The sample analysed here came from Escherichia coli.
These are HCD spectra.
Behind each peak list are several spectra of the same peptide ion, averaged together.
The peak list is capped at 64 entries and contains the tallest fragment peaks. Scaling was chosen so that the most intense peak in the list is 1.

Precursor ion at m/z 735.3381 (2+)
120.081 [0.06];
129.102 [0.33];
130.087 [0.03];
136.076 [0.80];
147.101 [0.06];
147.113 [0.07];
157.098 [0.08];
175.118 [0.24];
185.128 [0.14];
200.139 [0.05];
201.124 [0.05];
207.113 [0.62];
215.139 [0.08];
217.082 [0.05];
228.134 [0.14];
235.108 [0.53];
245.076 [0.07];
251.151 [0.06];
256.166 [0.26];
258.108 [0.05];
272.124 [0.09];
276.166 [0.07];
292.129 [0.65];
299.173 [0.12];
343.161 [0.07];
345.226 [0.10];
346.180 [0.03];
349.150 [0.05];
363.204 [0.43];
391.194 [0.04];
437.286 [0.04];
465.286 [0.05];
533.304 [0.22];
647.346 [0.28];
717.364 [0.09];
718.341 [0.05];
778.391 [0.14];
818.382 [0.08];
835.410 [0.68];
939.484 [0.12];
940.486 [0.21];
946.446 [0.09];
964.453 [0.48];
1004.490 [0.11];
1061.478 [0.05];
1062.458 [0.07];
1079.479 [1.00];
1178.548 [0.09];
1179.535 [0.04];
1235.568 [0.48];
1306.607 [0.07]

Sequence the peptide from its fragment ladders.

Taking the precursor at m/z 735.3381 with its charge of 2+, we get a neutral mass of 1468.662 Da.

Here is the y series, read from the C-terminus and starting from water plus a proton (19.018):
y1 175.118: +156.100 = R
y2 276.166: +101.048 = T
y(n) 533.304: +257.138 = possibly E + K, or R + T
y(n) 647.346: +114.042 = N
y(n) 778.391: +131.045 = M
y(n) 835.410: +57.019 = G
y(n) 964.453: +129.043 = E
y(n) 1079.479: +115.026 = D
y(n) 1178.548: +99.069 = V
y(n) 1235.568: +57.020 = G
y(n) 1306.607: +71.039 = A
Subtract the last y ion from the whole peptide (MH+): 163.06 = Y

b series, reading in from the N-terminus, initial value a proton (1.007):
b2 235.108: +234.101 = possibly A + Y, or F + S, or H + P
b3 292.129: +57.021 = G
b4 391.194: +99.065 = V

Partial sequence: YAGVDEGMN{257.138}TR.

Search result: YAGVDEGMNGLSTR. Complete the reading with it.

257.138 Da is GLS, whose residues add up to 257.138.
Total: 1468.662 Da calculated, 1468.662 Da from the precursor.

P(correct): 99%
What each peak is: 1079.48 (y10), 136.08 (imm Y), 835.41 (y8), 292.13 (b3), 207.11 (a2), 235.11 (b2), 1235.57 (y12), 964.45 (y9), 363.20 (a4), 129.10 (internal-GV-28), 647.35 (y6), 175.12 (y1), 533.30 (y5), 228.13 (internal-AGV), 778.39 (y7), 272.12 (internal-GVD), 1178.55 (y11), 946.45 (y9-18), 157.10 (internal-GV), 818.38 (y8-17), 1306.61 (y13), 1062.46 (y10-17), 343.16 (internal-AGVD), 245.08 (internal-DE), 276.17 (y2), 201.12 (internal-LS), 217.08 (internal-DE-28), 1061.48 (y10-18), 1179.54 (y11 isotope), 391.19 (b4)